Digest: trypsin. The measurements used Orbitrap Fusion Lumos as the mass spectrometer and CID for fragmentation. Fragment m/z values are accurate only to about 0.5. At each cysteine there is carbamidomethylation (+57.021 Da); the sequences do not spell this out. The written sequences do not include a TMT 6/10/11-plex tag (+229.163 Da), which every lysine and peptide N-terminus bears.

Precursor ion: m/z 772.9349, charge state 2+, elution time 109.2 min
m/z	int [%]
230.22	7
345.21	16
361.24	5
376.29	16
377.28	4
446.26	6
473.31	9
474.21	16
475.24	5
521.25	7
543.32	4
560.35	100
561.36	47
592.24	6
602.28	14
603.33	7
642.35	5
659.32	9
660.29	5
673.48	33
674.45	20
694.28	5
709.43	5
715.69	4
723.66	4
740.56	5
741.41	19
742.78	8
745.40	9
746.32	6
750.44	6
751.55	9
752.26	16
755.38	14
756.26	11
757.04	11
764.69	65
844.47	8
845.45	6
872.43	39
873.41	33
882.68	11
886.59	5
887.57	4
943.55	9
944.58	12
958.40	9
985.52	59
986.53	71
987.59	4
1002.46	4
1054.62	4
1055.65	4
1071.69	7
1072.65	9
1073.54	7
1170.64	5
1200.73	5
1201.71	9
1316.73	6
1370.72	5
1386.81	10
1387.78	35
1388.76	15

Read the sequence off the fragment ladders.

A precursor at m/z 772.9349 with charge 2+ means a neutral mass of 1543.855 Da.

Series: y; read from: C-terminus; start: water plus a proton (19.018):
y1 376.29: +357.27 = K(+229.16)
y3 560.35: +184.06 = a gap, perhaps A + L/I, or P + S
y4 673.48: +113.13 = L/I
y6 886.59: +213.11 = a gap, perhaps G + R, or N + V
y7 943.55: +56.96 = G
y8 1071.69: +128.14 = Q
y9 1200.73: +129.04 = E
From the final y ion to the full peptide (MH+): 344.13 = D with the terminal +229.16

Stepping through the b ions from the N-terminus, beginning from a proton (1.007):
b1 345.21: +344.20 = D with the terminal +229.16
b2 474.21: +129.00 = E
b3 602.28: +128.07 = Q
b4 659.32: +57.04 = G
b6 872.43: +213.11 = a gap, perhaps G + R, or N + V
b7 985.52: +113.09 = L/I
Difference between MH+ less water and the last b ion: 541.33 = unidentified residues

From these steps alone: DEQG{213.11}L{184.06}K. L is written for L/I.

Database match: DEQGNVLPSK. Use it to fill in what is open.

- NV: calculated 213.111, observed 213.11
- PS: calculated 184.085, observed 184.06
Whole peptide: calculated 1543.861 Da, measured 1543.855.

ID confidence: very strong, 99%
Fragment annotation: y1 376.29, y3 560.35, y4 673.48, y6 886.59, y7 943.55, y8 1071.69, y9 1200.73, b1 345.21, b2 474.21, b3 602.28, b4 659.32, b6 872.43, b7 985.52, y3-NH3 543.32, b4-NH3 642.35, b5-H2O 755.38, a5 745.40, a6 844.47, y1 iso1 377.28, b2 iso1 475.24, y3 iso1 561.36, b3 iso1 603.33, b4 iso1 660.29